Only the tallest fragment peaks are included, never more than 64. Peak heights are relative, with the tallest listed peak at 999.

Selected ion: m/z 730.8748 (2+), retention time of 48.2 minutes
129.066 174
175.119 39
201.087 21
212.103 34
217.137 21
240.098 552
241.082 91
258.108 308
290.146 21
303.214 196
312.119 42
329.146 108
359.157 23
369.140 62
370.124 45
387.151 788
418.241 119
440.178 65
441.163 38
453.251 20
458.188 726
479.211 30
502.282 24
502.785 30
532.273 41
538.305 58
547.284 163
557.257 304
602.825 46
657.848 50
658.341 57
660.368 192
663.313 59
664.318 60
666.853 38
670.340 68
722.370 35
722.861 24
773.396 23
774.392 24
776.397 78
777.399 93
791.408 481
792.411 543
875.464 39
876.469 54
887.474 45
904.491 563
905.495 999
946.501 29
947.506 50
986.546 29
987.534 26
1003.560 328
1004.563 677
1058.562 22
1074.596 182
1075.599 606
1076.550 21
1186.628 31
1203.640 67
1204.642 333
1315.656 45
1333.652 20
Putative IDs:
1. (+42.01)-SQEAVIMIEDRK: 99%
Modified residues: acetylation on the N-terminus; Theoretical neutral mass: 1459.7341 Da; Precursor error: +0.7 ppm; Bond coverage: 9 of 11; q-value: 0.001; Source protein: 30S ribosomal protein S24e (rps24e, A0A060HRP0); Protein positions: 2-13
What each peak is: y2 303.21; y3 418.24; y4 547.28; y5 660.37; y6 791.41; y7 904.49; y8 1003.56; y8²⁺ 502.28; y9 1074.60; y10 1203.64; b2 258.11; b3 387.15; b4 458.19; b5 557.26; b6 670.34; y6-H2O 773.40; b2-H2O 240.10; b2-NH3 241.08; b3-H2O 369.14; b3-NH3 370.12; b4-H2O 440.18; b4-NH3 441.16; a3 359.16; EA internal 201.09; QEA internal 329.15; y8²⁺+i 502.79; y6-H2O+i 774.39

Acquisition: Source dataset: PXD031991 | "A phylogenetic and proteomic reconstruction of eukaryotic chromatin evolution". Sample conditions: organism: Acanthamoeba castellanii; extract: acid-extracted histones. enzyme=trypsin. Peptides were fragmented with HCD and the spectra were recorded on Orbitrap Fusion Lumos.